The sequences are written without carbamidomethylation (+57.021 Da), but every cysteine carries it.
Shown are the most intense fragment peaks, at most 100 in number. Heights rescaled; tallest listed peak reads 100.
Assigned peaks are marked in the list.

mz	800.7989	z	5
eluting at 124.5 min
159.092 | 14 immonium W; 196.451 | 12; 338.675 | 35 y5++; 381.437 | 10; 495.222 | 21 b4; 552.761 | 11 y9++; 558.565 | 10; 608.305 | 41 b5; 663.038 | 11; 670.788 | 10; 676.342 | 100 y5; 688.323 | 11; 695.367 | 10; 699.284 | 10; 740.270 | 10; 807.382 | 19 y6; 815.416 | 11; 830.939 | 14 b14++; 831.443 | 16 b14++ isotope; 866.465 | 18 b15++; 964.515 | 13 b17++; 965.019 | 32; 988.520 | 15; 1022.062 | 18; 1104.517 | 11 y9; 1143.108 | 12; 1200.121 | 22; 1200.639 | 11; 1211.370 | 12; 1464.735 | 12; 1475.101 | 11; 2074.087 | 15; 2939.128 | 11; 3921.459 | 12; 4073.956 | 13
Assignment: (ac)-SEHVLPAEEPIRFIAPVIQDNPTGWGPAEMPEQFR
Probability: 60%
Other contenders: -
Neutral mass: 3998.958 Da

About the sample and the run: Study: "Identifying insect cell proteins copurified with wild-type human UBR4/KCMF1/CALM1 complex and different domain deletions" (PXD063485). Sample species: Trichoplusia ni. Proteolysis was carried out with Asp-N. How were the spectra acquired? On Orbitrap Exploris 480, using HCD.